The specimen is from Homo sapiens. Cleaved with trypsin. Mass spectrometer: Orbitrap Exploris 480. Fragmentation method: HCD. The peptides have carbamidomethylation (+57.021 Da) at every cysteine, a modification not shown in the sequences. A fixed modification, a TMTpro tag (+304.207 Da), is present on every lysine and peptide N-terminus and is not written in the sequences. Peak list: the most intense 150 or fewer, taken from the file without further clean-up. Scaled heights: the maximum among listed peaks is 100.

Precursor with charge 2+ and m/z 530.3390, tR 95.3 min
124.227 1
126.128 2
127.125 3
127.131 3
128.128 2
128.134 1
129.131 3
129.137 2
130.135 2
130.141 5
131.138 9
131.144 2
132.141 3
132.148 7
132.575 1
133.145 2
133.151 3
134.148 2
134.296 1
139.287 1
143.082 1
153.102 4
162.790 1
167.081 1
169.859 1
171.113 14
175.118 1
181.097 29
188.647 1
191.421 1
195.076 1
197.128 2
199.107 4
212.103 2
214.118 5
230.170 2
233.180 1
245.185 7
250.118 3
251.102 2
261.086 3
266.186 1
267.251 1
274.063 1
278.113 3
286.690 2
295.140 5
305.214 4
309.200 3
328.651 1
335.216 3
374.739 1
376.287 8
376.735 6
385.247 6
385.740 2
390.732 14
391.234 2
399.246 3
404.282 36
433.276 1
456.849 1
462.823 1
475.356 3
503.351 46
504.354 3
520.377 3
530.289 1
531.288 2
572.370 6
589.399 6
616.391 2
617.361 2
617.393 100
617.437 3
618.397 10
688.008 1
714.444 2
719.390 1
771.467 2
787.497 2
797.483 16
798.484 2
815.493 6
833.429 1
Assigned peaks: b3 (617.393), b2 (503.351), b1 (404.282), int. PT-H2O (181.097), b5-H2O (797.483), int. PT-CO (171.113), b3 iso1 (618.397), tag reporter (131.138), a1 (376.287), tag reporter (132.148), y2 (245.185), a3 (589.399), b5 (815.493), int. VN (214.118), tag reporter (130.141), tag ion (305.214), int. PT (199.107), b2 iso1 (504.354), tag reporter (133.151), tag reporter (127.131), tag reporter (129.131), a2 (475.356), tag reporter (127.125), tag reporter (132.141), tag reporter (134.148), tag reporter (128.128), b5-H2O iso1 (798.484), tag reporter (133.145), a5 (787.497), tag reporter (131.144), int. NP (212.103), tag reporter (130.135), tag reporter (126.128), b4 (714.444), tag reporter (129.137), tag reporter (128.134)
Peptide: VVNPTLL
Reliability: 80%
Measured neutral mass: 1058.663 Da